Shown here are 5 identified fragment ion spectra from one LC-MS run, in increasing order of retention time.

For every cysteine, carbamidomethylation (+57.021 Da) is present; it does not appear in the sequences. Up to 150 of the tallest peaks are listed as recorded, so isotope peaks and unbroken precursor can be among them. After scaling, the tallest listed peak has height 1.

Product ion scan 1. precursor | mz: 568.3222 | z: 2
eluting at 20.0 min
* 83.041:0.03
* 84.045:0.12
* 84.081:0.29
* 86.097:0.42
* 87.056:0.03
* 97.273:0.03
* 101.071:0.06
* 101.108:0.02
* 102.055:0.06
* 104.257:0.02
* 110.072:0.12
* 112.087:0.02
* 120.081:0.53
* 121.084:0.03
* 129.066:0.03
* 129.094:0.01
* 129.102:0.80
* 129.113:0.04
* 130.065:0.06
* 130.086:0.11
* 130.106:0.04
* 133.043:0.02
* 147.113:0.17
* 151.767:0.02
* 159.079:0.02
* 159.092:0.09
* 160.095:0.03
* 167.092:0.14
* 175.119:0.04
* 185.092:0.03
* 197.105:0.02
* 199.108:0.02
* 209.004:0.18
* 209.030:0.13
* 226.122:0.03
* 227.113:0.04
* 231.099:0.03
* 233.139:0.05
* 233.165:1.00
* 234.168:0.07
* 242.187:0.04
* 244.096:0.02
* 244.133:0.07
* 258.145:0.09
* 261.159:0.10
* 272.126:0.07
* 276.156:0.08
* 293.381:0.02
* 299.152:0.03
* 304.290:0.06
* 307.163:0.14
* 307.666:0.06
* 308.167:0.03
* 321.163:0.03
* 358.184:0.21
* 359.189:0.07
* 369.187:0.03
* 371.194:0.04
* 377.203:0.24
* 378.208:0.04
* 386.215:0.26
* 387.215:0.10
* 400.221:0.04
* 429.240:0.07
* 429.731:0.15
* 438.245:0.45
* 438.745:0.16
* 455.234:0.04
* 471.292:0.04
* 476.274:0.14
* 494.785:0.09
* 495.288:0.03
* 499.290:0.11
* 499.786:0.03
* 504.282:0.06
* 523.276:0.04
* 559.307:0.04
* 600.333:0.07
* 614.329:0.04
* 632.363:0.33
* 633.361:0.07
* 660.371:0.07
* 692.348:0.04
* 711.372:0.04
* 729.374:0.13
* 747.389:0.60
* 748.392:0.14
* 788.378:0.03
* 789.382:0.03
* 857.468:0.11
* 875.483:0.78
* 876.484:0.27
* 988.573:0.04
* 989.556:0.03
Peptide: FIKDGVVTEK (prob. 0.99)
Monoisotopic mass: 1134.6285 Da
Precursor error: +1.2 ppm
Taxon: Toxoplasma gondii
Measured neutral mass: 1134.630 Da
Interpreted peaks: 84.045 is imm. E-H2O; 84.081 is imm. K-NH3; 86.097 is imm. L/I; 101.108 is imm. K; 102.055 is imm. E; 120.081 is imm. F; 121.084 is imm. F isotope; 129.102 is y1-H2O; 130.086 is y1-NH3; 147.113 is y1; 231.099 is int TE; 233.165 is a2; 234.168 is a2 isotope; 242.187 is int IK; 258.145 is y2-H2O; 261.159 is b2; 272.126 is int DGV; 276.156 is y2; 371.194 is int DGVV; 377.203 is y3; 378.208 is y3 isotope; 400.221 is int KDGV; 429.240 is y8-H2O 2+; 429.731 is y8-NH3 2+; 438.245 is y8 2+; 438.745 is y8 2+ isotope; 476.274 is y4; 494.785 is y9 2+; 495.288 is y9 2+ isotope; 504.282 is b4; 632.363 is y6; 633.361 is y6 isotope; 660.371 is b6; 729.374 is y7-H2O; 747.389 is y7; 748.392 is y7 isotope; 857.468 is y8-H2O; 875.483 is y8; 876.484 is y8 isotope; 988.573 is y9

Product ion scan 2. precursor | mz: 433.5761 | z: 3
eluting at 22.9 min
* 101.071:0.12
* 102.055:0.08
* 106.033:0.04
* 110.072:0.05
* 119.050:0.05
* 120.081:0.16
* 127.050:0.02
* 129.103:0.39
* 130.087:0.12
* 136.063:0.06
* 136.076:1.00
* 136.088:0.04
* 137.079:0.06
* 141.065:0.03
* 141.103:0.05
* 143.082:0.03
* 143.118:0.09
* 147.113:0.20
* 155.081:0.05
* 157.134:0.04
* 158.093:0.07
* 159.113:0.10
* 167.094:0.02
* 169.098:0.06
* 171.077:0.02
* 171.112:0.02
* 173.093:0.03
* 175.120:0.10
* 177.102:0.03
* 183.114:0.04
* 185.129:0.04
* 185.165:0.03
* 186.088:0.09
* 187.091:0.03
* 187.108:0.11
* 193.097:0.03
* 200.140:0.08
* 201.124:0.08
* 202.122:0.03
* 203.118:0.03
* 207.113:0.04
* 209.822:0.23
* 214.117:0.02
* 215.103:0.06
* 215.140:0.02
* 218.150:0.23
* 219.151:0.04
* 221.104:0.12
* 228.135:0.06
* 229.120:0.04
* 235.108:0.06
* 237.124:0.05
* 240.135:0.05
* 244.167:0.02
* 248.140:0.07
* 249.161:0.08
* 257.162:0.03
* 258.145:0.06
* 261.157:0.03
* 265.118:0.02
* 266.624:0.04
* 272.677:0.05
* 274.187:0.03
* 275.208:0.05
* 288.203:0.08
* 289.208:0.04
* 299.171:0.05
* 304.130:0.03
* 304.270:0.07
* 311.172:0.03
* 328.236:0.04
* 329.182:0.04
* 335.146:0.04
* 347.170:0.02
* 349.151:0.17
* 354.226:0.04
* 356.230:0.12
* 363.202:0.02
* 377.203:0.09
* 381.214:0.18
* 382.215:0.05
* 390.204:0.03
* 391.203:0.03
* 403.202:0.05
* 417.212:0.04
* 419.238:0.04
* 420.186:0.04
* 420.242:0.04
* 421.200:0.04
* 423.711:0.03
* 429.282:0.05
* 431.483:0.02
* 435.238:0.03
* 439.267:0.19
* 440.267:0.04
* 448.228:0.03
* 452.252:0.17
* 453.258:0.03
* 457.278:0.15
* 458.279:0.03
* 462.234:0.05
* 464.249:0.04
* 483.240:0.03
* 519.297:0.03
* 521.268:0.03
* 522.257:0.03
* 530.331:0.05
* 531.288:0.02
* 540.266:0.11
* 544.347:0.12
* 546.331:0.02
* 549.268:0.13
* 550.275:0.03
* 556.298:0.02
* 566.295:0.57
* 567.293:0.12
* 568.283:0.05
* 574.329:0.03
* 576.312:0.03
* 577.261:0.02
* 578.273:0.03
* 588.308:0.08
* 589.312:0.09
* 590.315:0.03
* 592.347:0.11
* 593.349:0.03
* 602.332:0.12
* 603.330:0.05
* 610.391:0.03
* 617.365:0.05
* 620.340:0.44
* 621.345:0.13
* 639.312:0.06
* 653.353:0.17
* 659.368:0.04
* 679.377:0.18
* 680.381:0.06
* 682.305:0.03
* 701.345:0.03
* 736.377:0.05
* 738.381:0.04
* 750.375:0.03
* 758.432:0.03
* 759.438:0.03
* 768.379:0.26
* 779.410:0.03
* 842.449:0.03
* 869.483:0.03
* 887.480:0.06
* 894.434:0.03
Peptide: KAGVTYINAYAK (prob. 0.99)
Monoisotopic mass: 1297.7030 Da
Precursor error: +2.6 ppm
Taxon: Toxoplasma gondii
Measured neutral mass: 1297.706 Da
Interpreted peaks: 120.081 is b3-H2O 2+; 129.103 is y1-H2O; 130.087 is y1-NH3; 136.076 is imm. Y; 137.079 is imm. Y isotope; 147.113 is y1; 158.093 is int NA-CO; 183.114 is b2-NH3; 186.088 is int NA; 187.091 is int NA isotope; 200.140 is b2; 201.124 is y2-NH3; 207.113 is int AY-CO; 218.150 is y2; 219.151 is y2 isotope; 228.135 is int IN; 235.108 is int AY; 237.124 is int TY-CO; 240.135 is b3-NH3; 257.162 is b3; 258.145 is int GVT; 265.118 is int TY; 299.171 is int INA; 328.236 is a4; 329.182 is int AGVT; 349.151 is int NAY; 356.230 is b4; 363.202 is y3-H2O; 381.214 is y3; 382.215 is y3 isotope; 420.186 is int NAYA; 429.282 is a5; 439.267 is b5-H2O; 440.267 is b5-H2O isotope; 452.252 is y4; 453.258 is y4 isotope; 457.278 is b5; 458.279 is b5 isotope; 462.234 is int YINA; 549.268 is y5-NH3; 550.275 is y5-NH3 isotope; 566.295 is y5; 592.347 is a6; 593.349 is a6 isotope; 602.332 is b6-H2O; 603.330 is b6-H2O isotope; 620.340 is b6; 621.345 is b6 isotope; 679.377 is y6; 680.381 is y6 isotope; 842.449 is y7

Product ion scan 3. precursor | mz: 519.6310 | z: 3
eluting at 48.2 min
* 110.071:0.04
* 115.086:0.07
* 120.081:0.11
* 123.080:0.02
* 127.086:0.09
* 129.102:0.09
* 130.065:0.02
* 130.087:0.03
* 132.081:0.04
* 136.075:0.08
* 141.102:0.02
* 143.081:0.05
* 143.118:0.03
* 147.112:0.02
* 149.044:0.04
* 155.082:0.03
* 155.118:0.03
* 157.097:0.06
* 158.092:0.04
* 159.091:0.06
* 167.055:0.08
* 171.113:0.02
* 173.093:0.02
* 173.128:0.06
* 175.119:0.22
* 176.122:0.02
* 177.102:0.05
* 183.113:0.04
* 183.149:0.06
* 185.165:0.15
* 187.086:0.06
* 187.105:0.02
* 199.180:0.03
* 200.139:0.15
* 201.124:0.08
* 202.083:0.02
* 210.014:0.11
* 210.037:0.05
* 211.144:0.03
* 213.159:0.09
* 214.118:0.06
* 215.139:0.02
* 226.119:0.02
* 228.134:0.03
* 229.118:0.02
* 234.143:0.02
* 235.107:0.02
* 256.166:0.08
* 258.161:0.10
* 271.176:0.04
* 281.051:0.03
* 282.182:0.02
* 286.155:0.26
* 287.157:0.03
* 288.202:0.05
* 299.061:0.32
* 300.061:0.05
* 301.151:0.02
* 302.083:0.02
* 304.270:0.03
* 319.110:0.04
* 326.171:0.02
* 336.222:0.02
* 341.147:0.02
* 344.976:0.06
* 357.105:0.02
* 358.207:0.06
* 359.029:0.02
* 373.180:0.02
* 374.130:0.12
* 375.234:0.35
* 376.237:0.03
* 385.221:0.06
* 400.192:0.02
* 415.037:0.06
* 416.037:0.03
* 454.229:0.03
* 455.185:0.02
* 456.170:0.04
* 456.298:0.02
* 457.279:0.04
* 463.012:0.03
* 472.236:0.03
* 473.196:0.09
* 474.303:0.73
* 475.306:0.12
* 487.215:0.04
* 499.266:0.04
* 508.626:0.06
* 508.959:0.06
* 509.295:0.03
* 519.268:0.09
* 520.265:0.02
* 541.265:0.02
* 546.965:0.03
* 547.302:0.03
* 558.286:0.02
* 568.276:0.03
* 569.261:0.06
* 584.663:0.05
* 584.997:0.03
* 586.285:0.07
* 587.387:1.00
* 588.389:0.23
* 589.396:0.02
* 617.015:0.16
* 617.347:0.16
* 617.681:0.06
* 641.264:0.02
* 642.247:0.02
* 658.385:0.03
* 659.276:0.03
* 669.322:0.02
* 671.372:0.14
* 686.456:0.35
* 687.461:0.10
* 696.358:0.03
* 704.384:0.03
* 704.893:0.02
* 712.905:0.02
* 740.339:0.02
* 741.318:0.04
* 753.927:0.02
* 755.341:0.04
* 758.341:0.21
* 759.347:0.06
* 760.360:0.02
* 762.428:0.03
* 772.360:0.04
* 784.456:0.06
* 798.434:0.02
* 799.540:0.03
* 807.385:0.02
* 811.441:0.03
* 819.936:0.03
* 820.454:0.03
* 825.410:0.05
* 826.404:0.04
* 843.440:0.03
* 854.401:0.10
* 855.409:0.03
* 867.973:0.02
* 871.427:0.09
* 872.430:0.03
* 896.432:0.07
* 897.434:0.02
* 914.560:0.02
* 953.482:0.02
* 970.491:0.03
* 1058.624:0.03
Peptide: VWVNSGDIVLVSLR (prob. 0.99)
Monoisotopic mass: 1555.8722 Da
Precursor error: -0.7 ppm
Taxon: Toxoplasma gondii
Measured neutral mass: 1555.871 Da
Interpreted peaks: 158.092 is y1-NH3; 159.091 is imm. W; 173.128 is int SL-CO; 175.119 is y1; 176.122 is y1 isotope; 183.113 is int SL-H2O; 185.165 is int IV-CO; 187.105 is int VS; 201.124 is int SL; 202.083 is int NS; 213.159 is int IV; 214.118 is int VN; 229.118 is int DI; 258.161 is a2; 271.176 is y2-NH3; 286.155 is b2; 287.157 is b2 isotope; 288.202 is y2; 301.151 is int VNS; 358.207 is y3-NH3; 374.130 is int NSGD; 375.234 is y3; 376.237 is y3 isotope; 385.221 is b3; 456.298 is y4-H2O; 457.279 is y4-NH3; 474.303 is y4; 475.306 is y4 isotope; 499.266 is b4; 587.387 is y5; 588.389 is y5 isotope; 589.396 is y5 2nd isotope; 686.456 is y6; 687.461 is y6 isotope; 740.339 is b7-H2O; 741.318 is b7-NH3; 758.341 is b7; 759.347 is b7 isotope; 799.540 is y7; 843.440 is a8; 854.401 is b8-NH3; 855.409 is b8-NH3 isotope; 871.427 is b8; 872.430 is b8 isotope; 914.560 is y8; 953.482 is b9-NH3; 970.491 is b9; 1058.624 is y10

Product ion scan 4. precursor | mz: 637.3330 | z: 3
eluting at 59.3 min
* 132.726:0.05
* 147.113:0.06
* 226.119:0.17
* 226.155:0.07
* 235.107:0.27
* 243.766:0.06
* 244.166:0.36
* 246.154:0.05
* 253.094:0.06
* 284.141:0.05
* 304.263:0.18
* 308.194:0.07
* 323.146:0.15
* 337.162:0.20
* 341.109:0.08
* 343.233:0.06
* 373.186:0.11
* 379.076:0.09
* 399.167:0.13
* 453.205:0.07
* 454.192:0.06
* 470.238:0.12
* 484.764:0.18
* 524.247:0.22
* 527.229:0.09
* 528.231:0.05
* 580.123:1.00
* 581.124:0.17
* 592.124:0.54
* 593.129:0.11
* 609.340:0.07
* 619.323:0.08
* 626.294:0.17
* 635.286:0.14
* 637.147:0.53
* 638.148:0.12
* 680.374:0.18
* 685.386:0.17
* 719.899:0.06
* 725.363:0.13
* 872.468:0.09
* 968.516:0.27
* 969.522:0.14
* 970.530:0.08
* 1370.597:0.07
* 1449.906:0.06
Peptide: DFPQFPPLPWDQVVPK (prob. 0.90)
Monoisotopic mass: 1908.9774 Da
Precursor error: -0.1 ppm
Taxon: Toxoplasma gondii
Measured neutral mass: 1908.977 Da
Interpreted peaks: 147.113 is y1; 226.155 is y2-H2O; 235.107 is a2; 244.166 is y2; 343.233 is y3; 373.186 is int FPQ; 399.167 is int PWD; 470.238 is int PQFP; 484.764 is y8 2+; 626.294 is int PWDQV; 635.286 is b5; 680.374 is int PQFPPL; 685.386 is y6; 725.363 is int PWDQVV; 968.516 is y8; 969.522 is y8 isotope; 970.530 is y8 2nd isotope

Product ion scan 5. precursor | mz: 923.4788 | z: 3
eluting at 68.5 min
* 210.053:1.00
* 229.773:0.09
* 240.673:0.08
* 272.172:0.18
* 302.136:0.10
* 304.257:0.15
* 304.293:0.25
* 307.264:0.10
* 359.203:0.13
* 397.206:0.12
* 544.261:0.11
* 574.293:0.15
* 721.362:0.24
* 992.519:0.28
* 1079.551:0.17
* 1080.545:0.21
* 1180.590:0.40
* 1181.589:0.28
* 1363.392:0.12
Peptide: EATLEYPINVLMTLTSGTLFQSSPR (prob. 0.90)
Monoisotopic mass: 2767.4102 Da
Precursor error: +1.6 ppm
Taxon: Toxoplasma gondii
Measured neutral mass: 2767.415 Da
Interpreted peaks: 272.172 is y2; 302.136 is b3; 359.203 is y3; 397.206 is b4-H2O; 544.261 is b5; 574.293 is y5; 721.362 is y6; 992.519 is y9; 1079.551 is y10; 1080.545 is y10 isotope; 1180.590 is y11; 1181.589 is y11 isotope

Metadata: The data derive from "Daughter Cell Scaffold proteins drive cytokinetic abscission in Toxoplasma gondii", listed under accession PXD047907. The biological material was derived from Toxoplasma gondii GT1. The study characterises Daughter Cell Scaffold proteins (DCS1, DCS2, PP2A-B2/DCS3) needed for cytokinetic abscission in Toxoplasma gondii tachyzoites. HA-tagged auxin-degradable strains and the parental Tir1 strain were used in anti-HA co-immunoprecipitations, with input and bound fractions analysed by mass spectrometry to find interacting partners. Tachyzoite lysates immunoprecipitated with anti-HA (Protein A beads); inputs urea/trypsin digested, IPs digested with iST kit (Trypsin/LysC); nanoLC C18 90 min gradient on Q Exactive HF, DDA top20 HCD. Sample conditions: material: tachyzoites. The peptides result from digestion with trypsin.